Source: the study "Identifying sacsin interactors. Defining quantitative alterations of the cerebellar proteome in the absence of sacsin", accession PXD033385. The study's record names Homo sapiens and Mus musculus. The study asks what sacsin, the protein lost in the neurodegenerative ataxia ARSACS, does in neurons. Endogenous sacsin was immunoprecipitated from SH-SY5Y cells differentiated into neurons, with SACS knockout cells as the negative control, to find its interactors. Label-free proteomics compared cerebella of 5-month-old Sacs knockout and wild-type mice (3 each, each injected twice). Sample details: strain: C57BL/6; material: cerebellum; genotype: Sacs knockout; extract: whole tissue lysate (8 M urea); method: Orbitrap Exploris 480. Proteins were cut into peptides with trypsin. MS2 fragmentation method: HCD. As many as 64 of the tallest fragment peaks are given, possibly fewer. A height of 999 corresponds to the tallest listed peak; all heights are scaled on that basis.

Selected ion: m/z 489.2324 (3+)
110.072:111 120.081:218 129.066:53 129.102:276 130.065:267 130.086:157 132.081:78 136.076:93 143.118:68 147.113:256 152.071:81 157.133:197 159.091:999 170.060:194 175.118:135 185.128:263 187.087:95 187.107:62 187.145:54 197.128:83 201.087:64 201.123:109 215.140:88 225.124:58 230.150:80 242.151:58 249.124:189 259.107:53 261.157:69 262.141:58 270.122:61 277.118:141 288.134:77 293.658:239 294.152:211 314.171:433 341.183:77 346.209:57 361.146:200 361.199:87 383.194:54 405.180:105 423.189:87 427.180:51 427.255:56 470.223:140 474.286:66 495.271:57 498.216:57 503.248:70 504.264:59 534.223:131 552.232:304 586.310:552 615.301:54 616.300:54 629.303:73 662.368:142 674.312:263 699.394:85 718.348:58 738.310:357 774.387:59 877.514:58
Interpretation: LAEISDVWEEM(+15.99)K (confidence 99%)
Calculated mass: 1464.6806 Da
Precursor error: -3.6 ppm
Backbone bonds with an ion: 8 of 11
Residues the ladder does not order: L1-A2, S5-V7
Assignments:
mz,ion
129.10,y_1-H2O
130.09,y_1-NH3
147.11,y_1
157.13,a_2
159.09,immonium W
185.13,b_2
201.09,int AE
201.12,int IS
230.15,y_2-CH4SO
277.12,y_2-NH3
294.15,y_2
314.17,b_3
361.15,y_5-NH3++
405.18,y_3-H2O
423.19,y_3
427.26,b_4
534.22,y_4-H2O
552.23,y_4
674.31,y_5-CH4SO
738.31,y_5